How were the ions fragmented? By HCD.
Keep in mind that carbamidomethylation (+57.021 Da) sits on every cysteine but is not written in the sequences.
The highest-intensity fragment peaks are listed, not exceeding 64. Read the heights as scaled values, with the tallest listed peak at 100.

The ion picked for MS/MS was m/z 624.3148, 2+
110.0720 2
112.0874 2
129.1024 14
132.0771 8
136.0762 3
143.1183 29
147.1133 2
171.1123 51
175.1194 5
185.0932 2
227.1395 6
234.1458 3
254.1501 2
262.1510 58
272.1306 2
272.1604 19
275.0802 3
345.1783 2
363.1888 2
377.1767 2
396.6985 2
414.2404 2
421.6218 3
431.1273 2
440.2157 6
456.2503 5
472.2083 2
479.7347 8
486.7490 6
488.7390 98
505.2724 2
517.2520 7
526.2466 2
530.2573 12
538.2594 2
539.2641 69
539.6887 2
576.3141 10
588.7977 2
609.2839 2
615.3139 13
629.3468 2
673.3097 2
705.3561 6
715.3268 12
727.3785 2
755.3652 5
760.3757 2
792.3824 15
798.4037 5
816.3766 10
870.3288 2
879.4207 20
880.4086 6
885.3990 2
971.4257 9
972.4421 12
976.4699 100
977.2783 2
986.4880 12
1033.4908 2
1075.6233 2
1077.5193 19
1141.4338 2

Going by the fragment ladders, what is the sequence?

Neutral precursor mass: 1246.615 Da, from m/z 624.3148 at charge 2+.

The y-ion series, read from the C-terminus, with a start of 19.018 (water plus a proton):
y1 175.1194: +156.1016 = R
y2 262.1510: +87.0316 = S
y3 377.1767: +115.0257 = D
y4 505.2724: +128.0957 = K
y5 576.3141: +71.0417 = A
y6 705.3561: +129.0420 = E
y7 792.3824: +87.0263 = S
y8 879.4207: +87.0383 = S
y9 976.4699: +97.0492 = P
y10 1077.5193: +101.0494 = T
From the final y ion to the whole peptide (MH+): 170.10 = a gap (could be A + V, or G + L/I, in either order)

Take a proton (1.007) as the start and read the b series from the N-terminus:
b2 171.1123: +170.1050 = a gap (could be A + V, or G + L/I, in either order)
b3 272.1604: +101.0481 = T
b5 456.2503: +184.0899 = a gap (could be P + S, in either order)
b? 986.4880: +530.2377 = an open gap
Remainder from the last b ion to MH+ minus water: 243.12 = a gap (could be D + K, or R + S, in either order)

From these steps alone: [gap 170.1050]TPSSEAKDSR.

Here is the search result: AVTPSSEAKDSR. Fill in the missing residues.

170.1050 Da is AV, whose residues add up to 170.106.
The peptide's calculated mass is 1246.615 Da.

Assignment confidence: high
Labelled peaks: 175.1194 y1 +R; 262.1510 y2 +S; 377.1767 y3 +D; 505.2724 y4 +K; 576.3141 y5 +A; 705.3561 y6 +E; 792.3824 y7 +S; 396.6985 y7(2+); 879.4207 y8 +S; 440.2157 y8(2+); 976.4699 y9 +P; 488.7390 y9(2+); 1077.5193 y10 +T; 539.2641 y10(2+); 588.7977 y11(2+) +V; 171.1123 b2 +AV; 272.1604 b3 +T; 456.2503 b5 +PS; 986.4880 b10; 479.7347 y9-H2O(2+); 530.2573 y10-H2O(2+); 254.1501 b3-H2O; 143.1183 a2; 615.3139 prec-H2O(2+); 185.0932 internal PS; 472.2083 internal PSSEA; 112.0874 Imm-R-NH3